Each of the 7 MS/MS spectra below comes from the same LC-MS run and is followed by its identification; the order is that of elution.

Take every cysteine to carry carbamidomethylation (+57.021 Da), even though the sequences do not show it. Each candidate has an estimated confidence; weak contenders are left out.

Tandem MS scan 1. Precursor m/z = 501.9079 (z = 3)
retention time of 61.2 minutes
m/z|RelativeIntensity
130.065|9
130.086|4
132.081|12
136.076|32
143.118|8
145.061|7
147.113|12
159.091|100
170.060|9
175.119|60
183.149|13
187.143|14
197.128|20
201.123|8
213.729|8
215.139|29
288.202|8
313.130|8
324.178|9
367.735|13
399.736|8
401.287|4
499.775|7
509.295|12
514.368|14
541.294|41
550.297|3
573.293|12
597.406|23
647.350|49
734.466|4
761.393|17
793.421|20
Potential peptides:
- DGWM[Oxidation]AEHM[Oxidation]LILR, 0.98
Peak annotations:
m/z 145.061: a2
m/z 159.091: imm(W)
m/z 175.119: y1
m/z 288.202: y2
m/z 367.735: y6-CH4SO++
m/z 399.736: y6++
m/z 401.287: y3
m/z 499.775: y8++
m/z 514.368: y4
m/z 541.294: y9-CH4SO++
m/z 573.293: y9++
m/z 597.406: y5-CH4SO
m/z 734.466: y6-CH4SO

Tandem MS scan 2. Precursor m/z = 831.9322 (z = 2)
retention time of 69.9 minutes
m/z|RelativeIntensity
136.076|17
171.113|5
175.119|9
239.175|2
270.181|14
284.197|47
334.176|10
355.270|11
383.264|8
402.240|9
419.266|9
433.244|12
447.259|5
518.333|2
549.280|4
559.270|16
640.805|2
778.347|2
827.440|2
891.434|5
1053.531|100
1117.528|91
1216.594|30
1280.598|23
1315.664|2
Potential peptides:
- LGIVYPELNDM[Oxidation]QVR, 0.99
Peak annotations:
m/z 136.076: imm(Y)
m/z 171.113: b2
m/z 175.119: y1
m/z 270.181: internal-GIV
m/z 284.197: b3
m/z 355.270: a4
m/z 383.264: b4
m/z 402.240: y3
m/z 433.244: internal-GIVY
m/z 549.280: y4
m/z 559.270: y9++
m/z 640.805: y10++
m/z 778.347: y6
m/z 827.440: y7-CH4SO
m/z 891.434: y7
m/z 1053.531: y9-CH4SO
m/z 1117.528: y9
m/z 1216.594: y10-CH4SO
m/z 1280.598: y10
m/z 1315.664: y11-CH4SO

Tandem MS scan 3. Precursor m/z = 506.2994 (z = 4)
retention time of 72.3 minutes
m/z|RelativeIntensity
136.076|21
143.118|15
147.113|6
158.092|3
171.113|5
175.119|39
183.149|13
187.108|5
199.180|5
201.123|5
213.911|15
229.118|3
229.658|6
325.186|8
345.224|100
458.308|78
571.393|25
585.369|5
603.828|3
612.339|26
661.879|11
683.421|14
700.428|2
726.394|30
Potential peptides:
- VERGKLPINSEVEILGIR, 0.90
Peak annotations:
m/z 143.118: internal-LG-CO
m/z 158.092: y1-NH3
m/z 171.113: internal-LG
m/z 175.119: y1
m/z 201.123: a2
m/z 229.118: b2
m/z 229.658: y4++
m/z 325.186: internal-PIN
m/z 345.224: y3
m/z 458.308: y4
m/z 571.393: y5
m/z 603.828: b11-NH3++
m/z 612.339: b11++
m/z 661.879: b12++
m/z 683.421: b6
m/z 700.428: y6
m/z 726.394: b13++

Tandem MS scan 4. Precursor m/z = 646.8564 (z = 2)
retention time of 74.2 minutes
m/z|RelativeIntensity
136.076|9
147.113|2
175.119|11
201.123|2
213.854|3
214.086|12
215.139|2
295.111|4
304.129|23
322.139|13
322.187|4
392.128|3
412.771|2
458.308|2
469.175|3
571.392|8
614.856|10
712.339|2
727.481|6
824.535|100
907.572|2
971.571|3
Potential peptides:
- SSFM[Oxidation]PGVILAVR, 0.99
Peak annotations:
m/z 175.119: y1
m/z 295.111: internal-FM[Oxidation]
m/z 304.129: b3-H2O
m/z 322.139: b3
m/z 412.771: y8++
m/z 458.308: y4
m/z 469.175: b4
m/z 571.392: y5
m/z 614.856: precursor-CH4SO++
m/z 727.481: y7
m/z 824.535: y8
m/z 907.572: y9-CH4SO
m/z 971.571: y9

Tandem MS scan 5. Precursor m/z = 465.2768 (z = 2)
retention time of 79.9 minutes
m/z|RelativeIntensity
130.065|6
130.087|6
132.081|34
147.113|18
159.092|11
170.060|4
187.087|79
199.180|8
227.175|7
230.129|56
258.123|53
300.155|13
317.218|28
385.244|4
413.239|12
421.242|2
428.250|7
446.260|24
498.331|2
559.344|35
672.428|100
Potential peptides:
- AWLLEGLK, 0.99
Peak annotations:
m/z 130.087: y1-NH3
m/z 147.113: y1
m/z 159.092: imm(W)
m/z 199.180: internal-LL-CO
m/z 227.175: internal-LL
m/z 230.129: a2
m/z 258.123: b2
m/z 300.155: internal-LEG
m/z 317.218: y3
m/z 413.239: internal-LLEG
m/z 421.242: y7-NH3++
m/z 428.250: y4-H2O
m/z 446.260: y4
m/z 559.344: y5
m/z 672.428: y6

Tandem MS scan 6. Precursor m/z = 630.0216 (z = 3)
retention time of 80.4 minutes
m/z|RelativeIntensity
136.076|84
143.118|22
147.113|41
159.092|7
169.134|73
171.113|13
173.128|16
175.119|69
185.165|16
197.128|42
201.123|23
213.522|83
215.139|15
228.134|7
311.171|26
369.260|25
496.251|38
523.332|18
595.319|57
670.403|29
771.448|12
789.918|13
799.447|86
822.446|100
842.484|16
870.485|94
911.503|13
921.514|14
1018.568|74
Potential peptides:
- RLVPGFEAPVNLVYSAR, 0.99
Peak annotations:
m/z 136.076: imm(Y)
m/z 169.134: internal-VP-CO
m/z 175.119: y1
m/z 197.128: internal-VP
m/z 228.134: internal-NL
m/z 311.171: internal-PVN
m/z 369.260: b3
m/z 496.251: y4
m/z 523.332: b5
m/z 595.319: y5
m/z 670.403: b6
m/z 771.448: a7
m/z 799.447: b7
m/z 822.446: y7
m/z 842.484: a8
m/z 870.485: b8
m/z 921.514: y8
m/z 1018.568: y9

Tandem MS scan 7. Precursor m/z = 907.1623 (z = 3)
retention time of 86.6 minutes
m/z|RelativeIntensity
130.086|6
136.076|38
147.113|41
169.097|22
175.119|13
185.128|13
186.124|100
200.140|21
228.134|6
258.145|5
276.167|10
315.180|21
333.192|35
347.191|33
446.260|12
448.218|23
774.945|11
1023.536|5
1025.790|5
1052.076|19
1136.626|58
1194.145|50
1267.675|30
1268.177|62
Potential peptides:
- GKFDGLAVRVPTPTGSLTDLTFVAEK, 0.90
Peak annotations:
m/z 130.086: y1-NH3
m/z 147.113: y1
m/z 169.097: b2-NH3
m/z 185.128: internal-LA
m/z 186.124: b2
m/z 258.145: y2-H2O
m/z 315.180: b3-H2O
m/z 333.192: b3
m/z 347.191: y3
m/z 446.260: y4
m/z 448.218: b4
m/z 1023.536: y9
m/z 1136.626: y10
m/z 1194.145: y23++
m/z 1267.675: y24++
m/z 1268.177: y24++ isotope

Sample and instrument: Proteolysis was carried out with trypsin. Mass spectrometer: Q Exactive.